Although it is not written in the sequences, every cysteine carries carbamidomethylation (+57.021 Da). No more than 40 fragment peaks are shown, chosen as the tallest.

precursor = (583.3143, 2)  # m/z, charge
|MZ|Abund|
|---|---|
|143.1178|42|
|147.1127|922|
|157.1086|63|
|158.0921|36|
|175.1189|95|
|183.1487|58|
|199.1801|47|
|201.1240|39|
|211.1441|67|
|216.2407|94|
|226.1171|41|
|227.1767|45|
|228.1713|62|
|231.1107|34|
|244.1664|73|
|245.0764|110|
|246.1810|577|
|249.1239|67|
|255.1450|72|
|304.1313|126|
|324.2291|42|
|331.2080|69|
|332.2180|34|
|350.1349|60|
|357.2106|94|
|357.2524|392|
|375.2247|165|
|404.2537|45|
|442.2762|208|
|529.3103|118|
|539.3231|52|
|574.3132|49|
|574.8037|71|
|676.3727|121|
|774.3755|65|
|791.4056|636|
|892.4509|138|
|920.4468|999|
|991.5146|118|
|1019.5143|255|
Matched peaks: y1 +K 147.11, y2 +V 246.18, y3 +E 375.22, b4 442.28, b5 +S 529.31, b6 +F 676.37, b7 +D 791.41, b8 +E 920.45, b9 +V 1019.51, y2-H2O 228.17, y3-H2O 357.21, y9-H2O 991.51, b7-NH3 774.38, a8 892.45, p-H2O++ 574.31, p-NH3++ 574.80, internal DE 245.08, internal SFD 350.13
Likeliest peptide: RSVVSFDEVK
Certainty: 99%
Modifications: none
Calculated monoisotopic mass: 1164.6139 Da
Precursor mass error: +0.1 ppm
Share of listed intensity explained: 75%
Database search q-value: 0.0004
Measured neutral mass: 1164.614 Da

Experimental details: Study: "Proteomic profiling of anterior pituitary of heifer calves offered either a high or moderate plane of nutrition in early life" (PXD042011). The sample was sourced from Bos taurus. Conditions of this sample: material: anterior pituitary; treatment: high plane of nutrition; time: 21 weeks of age. Digestion of the proteins employed trypsin. Fragmentation was carried out by HCD, with Q Exactive HF as the instrument.